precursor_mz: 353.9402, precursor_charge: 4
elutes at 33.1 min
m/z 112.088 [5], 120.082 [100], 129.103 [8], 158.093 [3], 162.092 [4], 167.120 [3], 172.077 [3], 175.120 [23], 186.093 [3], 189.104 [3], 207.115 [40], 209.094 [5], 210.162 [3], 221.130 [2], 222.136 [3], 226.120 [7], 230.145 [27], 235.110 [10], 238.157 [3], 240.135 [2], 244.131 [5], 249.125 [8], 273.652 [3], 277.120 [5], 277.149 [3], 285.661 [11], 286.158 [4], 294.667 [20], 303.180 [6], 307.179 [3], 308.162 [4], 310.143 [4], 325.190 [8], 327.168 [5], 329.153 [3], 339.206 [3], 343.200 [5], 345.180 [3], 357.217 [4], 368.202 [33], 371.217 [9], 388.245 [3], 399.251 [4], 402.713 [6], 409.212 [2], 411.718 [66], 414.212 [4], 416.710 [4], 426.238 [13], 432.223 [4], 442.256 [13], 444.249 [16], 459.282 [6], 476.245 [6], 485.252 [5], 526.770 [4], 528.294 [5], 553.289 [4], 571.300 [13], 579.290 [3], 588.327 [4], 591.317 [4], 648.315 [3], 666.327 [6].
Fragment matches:
120.082 imm(F)
411.718 y7²⁺
207.115 internal FS-CO
368.202 y6²⁺
230.145 y4²⁺
175.120 y1
294.667 y5²⁺
444.249 b4
442.256 y4-NH3
426.238 b4-H2O
571.300 y5-NH3
285.661 y5-H2O²⁺
235.110 internal FS
371.217 y3-NH3
249.125 internal TF
325.190 b3-H2O
226.120 b2-H2O
402.713 y7-H2O²⁺
476.245 y8-H2O²⁺
459.282 y4
485.252 y8²⁺
343.200 b3
277.120 internal FE
112.088 imm(R-NH3)
244.131 b2
414.212 internal EAGR
588.327 y5
591.317 b5
526.770 y9-H2O²⁺
388.245 y3
158.093 y1-NH3
221.130 internal TF-CO
Matches:
- DKVTFSFEAGRR	0.99
Molecular formula: C62H97N19O19; Calculated mass: 1411.7208 Da; Precursor mass error: +7.7 ppm; Matched intensity: 80%; Bond coverage: 9 of 11; From protein: Docking protein 2 (DOK2, O60496); Organism: Homo sapiens; Residues the ladder does not order: D1-K2, G10-R11

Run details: In terms of species, the sample is from Homo sapiens. The enzyme used for digestion was trypsin. MS/MS fragmentation: HCD.